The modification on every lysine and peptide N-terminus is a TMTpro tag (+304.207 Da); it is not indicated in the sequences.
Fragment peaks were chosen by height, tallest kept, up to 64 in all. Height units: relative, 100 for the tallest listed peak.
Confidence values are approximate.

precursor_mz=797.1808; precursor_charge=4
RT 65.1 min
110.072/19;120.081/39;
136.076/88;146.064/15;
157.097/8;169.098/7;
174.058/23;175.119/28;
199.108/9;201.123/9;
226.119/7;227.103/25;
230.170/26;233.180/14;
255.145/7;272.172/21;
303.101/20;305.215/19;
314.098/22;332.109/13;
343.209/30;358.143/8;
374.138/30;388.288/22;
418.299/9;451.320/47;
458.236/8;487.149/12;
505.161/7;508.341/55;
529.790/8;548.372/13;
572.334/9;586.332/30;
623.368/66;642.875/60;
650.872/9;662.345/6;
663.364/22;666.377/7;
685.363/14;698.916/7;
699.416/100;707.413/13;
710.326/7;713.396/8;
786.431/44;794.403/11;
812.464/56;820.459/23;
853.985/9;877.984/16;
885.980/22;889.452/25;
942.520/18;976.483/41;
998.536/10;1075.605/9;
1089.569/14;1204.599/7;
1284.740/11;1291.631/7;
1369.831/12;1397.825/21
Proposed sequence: THLRDMIILPEMVGSM[+15.9949]VGVYN[+0.9840]GK
Confidence in the match: low
Next best: THLRDMIILPEM[+15.9949]VGSMVGVYN[+0.9840]GK, low
Neutral mass: 3184.694 Da
Ions assigned, assuming the first: immonium H at 110.072, immonium Y at 136.076, internal-VG at 157.097, internal-PE-CO at 199.108, internal-PE at 227.103, cleaved tag at 305.215, internal-PEM at 358.143, y1 at 451.320, y2 at 508.341, b6++ at 529.790, b7++ at 586.332, y3 at 623.368, b8++ at 642.875, b9++ at 699.416, y4 at 786.431, b11++ at 812.464, b12++ at 877.984, y6 at 942.520, b8 at 1284.740, a9 at 1369.831, b9 at 1397.825

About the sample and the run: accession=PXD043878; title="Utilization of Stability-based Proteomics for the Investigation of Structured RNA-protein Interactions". The sample was obtained from Homo sapiens. Experimental condition: strain: LNCaP; material: nuclear lysate. Digestion protease: trypsin. Recorded with HCD fragmentation (instrument: Orbitrap Exploris 480).